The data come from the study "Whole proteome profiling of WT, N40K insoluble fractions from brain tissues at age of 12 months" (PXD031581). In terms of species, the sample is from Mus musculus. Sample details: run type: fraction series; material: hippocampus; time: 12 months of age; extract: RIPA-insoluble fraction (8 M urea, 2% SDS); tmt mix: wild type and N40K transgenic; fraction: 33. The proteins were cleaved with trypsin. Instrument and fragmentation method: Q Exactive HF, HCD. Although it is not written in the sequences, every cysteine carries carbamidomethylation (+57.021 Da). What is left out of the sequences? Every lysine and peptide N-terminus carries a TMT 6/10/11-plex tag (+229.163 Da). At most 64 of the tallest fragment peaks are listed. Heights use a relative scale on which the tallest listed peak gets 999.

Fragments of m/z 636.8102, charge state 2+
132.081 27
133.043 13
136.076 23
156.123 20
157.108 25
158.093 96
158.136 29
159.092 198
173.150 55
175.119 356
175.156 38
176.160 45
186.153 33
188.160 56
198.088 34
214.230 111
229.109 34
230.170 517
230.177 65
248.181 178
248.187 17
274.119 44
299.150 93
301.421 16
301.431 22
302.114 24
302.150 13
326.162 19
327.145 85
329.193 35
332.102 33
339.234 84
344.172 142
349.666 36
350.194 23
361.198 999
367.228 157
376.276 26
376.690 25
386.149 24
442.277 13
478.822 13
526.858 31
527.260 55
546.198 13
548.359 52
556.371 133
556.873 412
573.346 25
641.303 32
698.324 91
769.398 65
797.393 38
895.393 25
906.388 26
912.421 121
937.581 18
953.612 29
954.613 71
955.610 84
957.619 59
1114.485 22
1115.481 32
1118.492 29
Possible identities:
1) HCNGVDWR (confidence 99%)
Modified residues: only the fixed ones; Chemical formula: C51[13C]4H82N17[15N]O15S; Monoisotopic mass: 1271.6032 Da; Share of listed intensity explained: 59%; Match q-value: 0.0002; Protein's organism: Mus musculus; Residues the ladder does not order: none
Peak identities:
- y1, 175.119
- y2, 361.198
- y7, 906.388
- b1, 367.228
- b2, 527.260
- b3, 641.303
- b4, 698.324
- b4^2+, 349.666
- b5, 797.393
- b6, 912.421
- y1-H2O, 157.108
- y1-NH3, 158.093
- y2-NH3, 344.172
- b6-NH3, 895.393
- a1, 339.234
- a5, 769.398
- DW-CO internal, 274.119
- DW internal, 302.114
- CNG internal, 332.102
- imm. C(cam), 133.043
- imm. W, 159.092
- whole tag, 230.170